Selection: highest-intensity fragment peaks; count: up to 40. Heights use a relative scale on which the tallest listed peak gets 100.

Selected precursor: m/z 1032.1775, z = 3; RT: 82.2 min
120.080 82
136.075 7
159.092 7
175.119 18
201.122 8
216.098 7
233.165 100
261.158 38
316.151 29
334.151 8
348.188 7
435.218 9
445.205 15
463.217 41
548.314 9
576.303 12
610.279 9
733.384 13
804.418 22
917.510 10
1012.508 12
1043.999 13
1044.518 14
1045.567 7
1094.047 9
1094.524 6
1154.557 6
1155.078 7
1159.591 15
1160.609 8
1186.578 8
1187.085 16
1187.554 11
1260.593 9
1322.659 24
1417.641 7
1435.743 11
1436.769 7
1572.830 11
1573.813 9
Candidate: FISDLFWVGM[+15.9949]FYHLYNQLATNTLER
Confidence in the match: almost certain, 99%
Mods: oxidation on M10 | Theoretical neutral mass: 3093.5059 Da | Precursor error: +1.6 ppm | Bond coverage: 15 of 24 | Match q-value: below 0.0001 | Neutral mass: 3093.511 Da | Order taken from the database: F1-I2, W7-V8, G9-Y12, T20-E24
Interpreted peaks: {"F immonium": 120.080, "Y immonium": 136.075, "W immonium": 159.092, "y1": 175.119, "IS internal": 201.122, "TN internal": 216.098, "a2": 233.165, "b2": 261.158, "ISD internal": 316.151, "b3": 348.188, "b4-H2O": 445.205, "b4": 463.217, "b5": 576.303, "y6": 733.384, "y7": 804.418, "y8": 917.510, "y17++": 1043.999, "y9": 1045.567, "y10": 1159.591, "y19++": 1186.578, "y19++ M+1": 1187.085, "y11": 1322.659, "y12": 1435.743, "y13": 1572.830}

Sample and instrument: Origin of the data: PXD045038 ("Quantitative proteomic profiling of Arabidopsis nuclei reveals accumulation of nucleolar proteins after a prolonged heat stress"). The sample was obtained from Arabidopsis thaliana. Conditions of this sample: strain: Col-0; material: seedling nuclei; time: 15-day-old seedlings; medium: MS medium with 1% sucrose; extract: nuclear protein extract. The peptides come from proteins digested with trypsin. The mass spectrometer was Q Exactive Plus.